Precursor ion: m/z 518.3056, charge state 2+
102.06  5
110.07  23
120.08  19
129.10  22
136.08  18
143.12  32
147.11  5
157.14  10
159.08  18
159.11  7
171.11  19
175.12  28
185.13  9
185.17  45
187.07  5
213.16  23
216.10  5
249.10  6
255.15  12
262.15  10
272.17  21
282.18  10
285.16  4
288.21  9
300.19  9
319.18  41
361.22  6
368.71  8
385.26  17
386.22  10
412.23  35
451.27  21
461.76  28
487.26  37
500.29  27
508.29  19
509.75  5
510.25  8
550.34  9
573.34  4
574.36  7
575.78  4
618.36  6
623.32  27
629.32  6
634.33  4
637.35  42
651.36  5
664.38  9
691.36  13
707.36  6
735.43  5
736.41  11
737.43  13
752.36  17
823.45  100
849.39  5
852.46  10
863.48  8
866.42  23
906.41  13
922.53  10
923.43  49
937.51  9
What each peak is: {"H immonium": 110.07, "y1": 175.12, "a2": 185.17, "b2": 213.16, "y2-NH3": 255.15, "y2": 272.17, "b3-H2O": 282.18, "b3": 300.19, "y5(2+)": 319.18, "y6(2+)": 368.71, "y3": 385.26, "y7(2+)": 412.23, "y8(2+)": 461.76, "y4": 500.29, "y5": 637.35, "b6": 651.36, "y6": 736.41, "y7": 823.45}
Best hit: IVSVHDLPR [99%]
Modifications: none | Precursor mass error: +9.0 ppm | Bonds covered: 8 of 8 | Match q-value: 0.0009 | Protein match: Alanine racemase (alr, A0A4P6HMI6) | Neutral mass: 1034.597 Da | Residues whose order the peaks leave open: none
Probably mixed in: LGNEDFVSR/2 at m/z 518.76, with b2 171.11, y2 262.15, b3 285.16, y3 361.22, y4 508.29, y5 623.32, y6 752.36, y8 923.43

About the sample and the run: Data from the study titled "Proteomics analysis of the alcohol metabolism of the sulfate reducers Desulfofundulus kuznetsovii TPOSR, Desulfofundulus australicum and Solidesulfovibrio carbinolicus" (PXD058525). Experimental condition: material: cells; genotype: wild type; treatment: electron donor: methanol; dose: 20 mM; medium: sulfate basal medium with cobalt and vitamin B12; time: mid-exponential phase. enzyme=trypsin. How were the spectra acquired? On Orbitrap Exploris 480, using HCD.